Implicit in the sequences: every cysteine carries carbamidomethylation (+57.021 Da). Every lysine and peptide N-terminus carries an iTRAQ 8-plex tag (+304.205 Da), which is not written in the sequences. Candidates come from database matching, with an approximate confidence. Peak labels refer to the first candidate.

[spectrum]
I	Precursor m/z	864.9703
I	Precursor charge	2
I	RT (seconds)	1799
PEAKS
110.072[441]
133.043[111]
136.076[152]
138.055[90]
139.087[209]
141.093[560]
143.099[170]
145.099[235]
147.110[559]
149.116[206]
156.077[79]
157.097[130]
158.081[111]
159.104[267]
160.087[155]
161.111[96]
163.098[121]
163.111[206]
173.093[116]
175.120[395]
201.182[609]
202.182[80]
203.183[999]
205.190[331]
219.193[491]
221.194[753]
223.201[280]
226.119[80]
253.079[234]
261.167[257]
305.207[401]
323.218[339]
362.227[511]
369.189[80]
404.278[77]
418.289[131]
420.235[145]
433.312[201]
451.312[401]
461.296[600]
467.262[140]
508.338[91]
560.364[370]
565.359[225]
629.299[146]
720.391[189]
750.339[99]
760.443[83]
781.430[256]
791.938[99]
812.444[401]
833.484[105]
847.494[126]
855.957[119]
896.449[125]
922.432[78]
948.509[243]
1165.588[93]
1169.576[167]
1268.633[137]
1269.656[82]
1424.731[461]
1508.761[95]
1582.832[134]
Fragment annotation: 451.312 y1, 508.338 y2, 565.359 y3, 781.430 y5, 896.449 y6, 1169.576 y8, 1268.633 y9, 362.227 b1, 461.296 b2, 560.364 b3, 720.391 b4, 833.484 b5, 948.509 b6, 433.312 a2, 855.957 prec-H2O(2+), 133.043 imm C(cam), 305.207 whole tag
What it could be: {"GVVCIDSEGGK": "99%"}
Monoisotopic mass: 1727.9337 Da; Explained intensity: 27%; Backbone bonds with an ion: 9 of 10; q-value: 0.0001; Measured neutral mass: 1727.926 Da; Cleavage: one end was not made by the enzyme

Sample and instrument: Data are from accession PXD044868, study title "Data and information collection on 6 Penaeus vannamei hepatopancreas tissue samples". The specimen is from Penaeus vannamei. Hepatopancreas protein extraction, iTRAQ labelling of pooled subgroups (3 per group), LC-MS/MS on a Q Exactive HF. Recorded for this sample: material: hepatopancreas; treatment: white spot syndrome virus infection; time: 12 h post infection. Proteolytic enzyme: trypsin. Note that the instrument was Q Exactive HF.